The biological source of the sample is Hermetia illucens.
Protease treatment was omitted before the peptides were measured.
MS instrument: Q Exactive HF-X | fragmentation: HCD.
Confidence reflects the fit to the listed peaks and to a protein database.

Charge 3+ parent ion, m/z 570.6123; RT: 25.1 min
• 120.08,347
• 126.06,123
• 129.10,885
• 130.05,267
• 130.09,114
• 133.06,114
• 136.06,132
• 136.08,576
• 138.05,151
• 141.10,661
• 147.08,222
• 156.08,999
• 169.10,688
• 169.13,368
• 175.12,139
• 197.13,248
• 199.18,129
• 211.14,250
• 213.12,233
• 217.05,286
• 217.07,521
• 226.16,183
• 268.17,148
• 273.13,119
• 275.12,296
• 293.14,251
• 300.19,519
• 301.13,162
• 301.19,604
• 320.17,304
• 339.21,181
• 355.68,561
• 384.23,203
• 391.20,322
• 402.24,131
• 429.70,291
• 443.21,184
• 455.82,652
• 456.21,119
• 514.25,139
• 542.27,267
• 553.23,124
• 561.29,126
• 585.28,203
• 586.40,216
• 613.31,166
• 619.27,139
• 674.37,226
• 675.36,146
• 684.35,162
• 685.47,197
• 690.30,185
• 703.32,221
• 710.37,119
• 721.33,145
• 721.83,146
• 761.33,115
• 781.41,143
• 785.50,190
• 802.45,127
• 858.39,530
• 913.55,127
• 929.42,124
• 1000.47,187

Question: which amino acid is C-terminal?
H, histidine.

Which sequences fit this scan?
APVAAYHAAPAAYYHH, confident

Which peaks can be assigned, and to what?
156.08 -> y1, 293.14 -> y2, 456.21 -> y3, 619.27 -> y4, 690.30 -> y5, 761.33 -> y6, 858.39 -> y7, 429.70 -> y7²⁺, 929.42 -> y8, 1000.47 -> y9, 721.83 -> y13²⁺, 169.10 -> b2, 268.17 -> b3, 339.21 -> b4, 710.37 -> b7, 355.68 -> b7²⁺, 781.41 -> b8, 391.20 -> b8²⁺, 275.12 -> y2-H2O, 141.10 -> a2, 443.21 -> int. AAYH, 703.32 -> int. PAAYYH, 136.08 -> immonium Y

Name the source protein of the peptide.
Cuticle protein (HERILL_LOCUS15276, A0A7R8V5Q2), residues 231 to 246.

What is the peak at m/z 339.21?
For m/z 339.21, the assignment is b4: the first 4 residues (APVA), charge 1+.

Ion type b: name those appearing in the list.
b2, b3, b4, b7 and b8.

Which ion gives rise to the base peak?
Peak at m/z 156.08, assigned y1: the last residue (H), charge 1+.